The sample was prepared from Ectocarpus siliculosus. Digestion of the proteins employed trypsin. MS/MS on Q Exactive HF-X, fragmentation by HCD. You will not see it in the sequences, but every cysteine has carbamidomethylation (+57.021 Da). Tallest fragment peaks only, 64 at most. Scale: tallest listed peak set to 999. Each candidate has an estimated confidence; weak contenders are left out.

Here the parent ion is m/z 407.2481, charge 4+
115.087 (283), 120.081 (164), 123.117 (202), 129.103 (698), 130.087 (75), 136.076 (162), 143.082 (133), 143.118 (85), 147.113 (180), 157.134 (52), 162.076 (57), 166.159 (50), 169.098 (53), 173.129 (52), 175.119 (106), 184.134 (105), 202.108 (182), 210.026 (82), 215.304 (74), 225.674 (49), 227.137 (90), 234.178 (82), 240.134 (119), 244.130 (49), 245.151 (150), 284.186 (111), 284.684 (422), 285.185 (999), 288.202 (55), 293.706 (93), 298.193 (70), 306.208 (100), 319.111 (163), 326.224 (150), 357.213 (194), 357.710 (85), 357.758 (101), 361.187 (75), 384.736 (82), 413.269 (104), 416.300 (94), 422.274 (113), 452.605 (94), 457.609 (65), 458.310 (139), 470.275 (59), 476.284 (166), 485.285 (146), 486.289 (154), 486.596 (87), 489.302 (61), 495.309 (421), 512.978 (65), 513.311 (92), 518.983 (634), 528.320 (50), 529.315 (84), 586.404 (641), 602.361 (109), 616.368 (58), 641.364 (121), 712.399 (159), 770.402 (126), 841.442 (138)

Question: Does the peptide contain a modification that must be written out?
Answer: Negative.

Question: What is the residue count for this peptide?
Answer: Number of residues: 14.

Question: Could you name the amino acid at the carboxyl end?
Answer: Lysine, i.e. K.

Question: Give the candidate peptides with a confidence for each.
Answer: AAIRELEEKGLIRK
Confidence: 0.99

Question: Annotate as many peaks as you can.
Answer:
- 115.087: a2
- 129.103: y1-18
- 130.087: y1-17
- 143.082: b2
- 147.113: y1
- 293.706: y5^2
- 357.758: y6^2
- 413.269: y7-18^2
- 416.300: y3
- 422.274: y7^2
- 457.609: y11^3
- 470.275: internal AIRE
- 495.309: y12^3
- 518.983: y13^3
- 586.404: y5

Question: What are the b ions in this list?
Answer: b2.

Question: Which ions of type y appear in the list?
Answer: y1, y3, y5, y6, y7, y11, y12 and y13.